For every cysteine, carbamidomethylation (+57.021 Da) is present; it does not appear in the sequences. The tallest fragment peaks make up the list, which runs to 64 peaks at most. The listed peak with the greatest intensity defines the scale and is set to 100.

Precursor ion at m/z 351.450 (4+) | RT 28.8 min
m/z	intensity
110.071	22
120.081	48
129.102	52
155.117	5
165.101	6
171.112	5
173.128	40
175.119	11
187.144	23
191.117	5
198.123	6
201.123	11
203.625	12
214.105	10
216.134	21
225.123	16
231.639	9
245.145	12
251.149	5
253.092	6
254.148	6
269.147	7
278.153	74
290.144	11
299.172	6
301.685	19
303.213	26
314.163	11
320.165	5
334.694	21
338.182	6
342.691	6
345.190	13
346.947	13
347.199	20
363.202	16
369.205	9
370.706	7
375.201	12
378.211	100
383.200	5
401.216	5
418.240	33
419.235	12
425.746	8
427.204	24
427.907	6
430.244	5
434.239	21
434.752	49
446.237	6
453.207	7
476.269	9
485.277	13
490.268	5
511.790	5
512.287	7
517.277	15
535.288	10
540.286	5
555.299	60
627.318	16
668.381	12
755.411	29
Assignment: SKFATLSLHDRK
Probability correct: 0.99
Modified residues: none
Molecular formula: C62H103N19O18
Calculated monoisotopic mass: 1401.7728 Da
Cleavages seen: 9 of 11
Organism: Homo sapiens
Assignments:
y6^2	378.211
y4^2	278.153
y4	555.299
y1-H2O	129.102
y7^2	434.752
immonium F	120.081
LS-CO internal	173.128
y3	418.240
y6	755.411
y2	303.213
immonium H	110.071
b4	434.239
b2	216.134
y5^2	334.694
p-H2O^4 M+1	347.199
b3	363.202
b5-H2O	517.277
p-H2O^4	346.947
y8^2	485.277
b3-H2O	345.190
y5	668.381
LS internal	201.123
b5	535.288
y8-H2O^2	476.269
y6-H2O^2	369.205
y7-H2O^2	425.746
SLHD internal	453.207
y4-H2O^2	269.147
SLH internal	338.182
HD internal	253.092
b2-H2O	198.123
y3-NH3	401.216
LH internal	251.149
y9-H2O^2	511.790

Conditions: The sample under study is from Homo sapiens. MS/MS fragmentation: HCD.